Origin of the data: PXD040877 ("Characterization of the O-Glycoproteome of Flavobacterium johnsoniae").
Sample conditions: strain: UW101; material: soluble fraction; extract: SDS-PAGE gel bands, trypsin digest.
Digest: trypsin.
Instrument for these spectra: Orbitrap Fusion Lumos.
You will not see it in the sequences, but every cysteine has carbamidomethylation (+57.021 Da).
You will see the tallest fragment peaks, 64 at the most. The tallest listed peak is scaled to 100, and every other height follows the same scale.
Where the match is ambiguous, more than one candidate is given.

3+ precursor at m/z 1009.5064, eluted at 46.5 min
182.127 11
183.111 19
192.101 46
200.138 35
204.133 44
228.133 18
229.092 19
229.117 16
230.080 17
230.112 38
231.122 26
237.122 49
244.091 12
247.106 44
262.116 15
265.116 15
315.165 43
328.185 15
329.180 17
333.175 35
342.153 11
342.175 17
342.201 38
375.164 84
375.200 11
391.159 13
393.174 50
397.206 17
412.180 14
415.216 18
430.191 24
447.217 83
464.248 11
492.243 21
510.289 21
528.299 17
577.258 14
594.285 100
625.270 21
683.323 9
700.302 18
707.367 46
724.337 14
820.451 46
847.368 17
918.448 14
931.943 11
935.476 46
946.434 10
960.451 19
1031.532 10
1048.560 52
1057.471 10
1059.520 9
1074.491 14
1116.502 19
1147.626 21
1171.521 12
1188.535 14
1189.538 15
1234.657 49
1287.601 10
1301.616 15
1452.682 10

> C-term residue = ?
K (lysine).

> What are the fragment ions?
y2 (204.13) | y3 (333.18) | y4 (447.22) | y5 (594.29) | y6 (707.37) | y7 (820.45) | y8 (935.48) | y9 (1048.56) | y10 (1147.63) | y11 (1234.66) | b2 (265.12) | b3 (393.17) | b4 (492.24) | y3-H2O (315.17) | y4-NH3 (430.19) | y5-NH3 (577.26) | y8-NH3 (918.45) | y9-NH3 (1031.53) | b2-H2O (247.11) | b3-H2O (375.16) | b9-H2O (1116.50) | a2 (237.12) | a4 (464.25) | internal QV-CO (200.14) | internal QV (228.13) | internal NN (229.09) | internal LD (229.12) | internal TQ (230.11) | internal NE (244.09) | internal FN (262.12) | internal VLD (328.19) | internal TQV (329.18) | internal HGF (342.15) | internal INN (342.18) | internal LDL (342.20) | internal QVF (375.20) | internal FNE (391.16) | internal SVLD (415.22)

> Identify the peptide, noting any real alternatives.
  YTQVFDDKHGFINNLSVLDLLFNEGK [secure]

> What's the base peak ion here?
m/z 594.285 corresponds to y5, i.e. the last 5 residues (FNEGK), charge 1+.

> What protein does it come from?
WbqC-like protein family protein (Fjoh_0207, A5FNG8), residues 167 to 192.

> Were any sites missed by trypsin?
1 missed, following K8.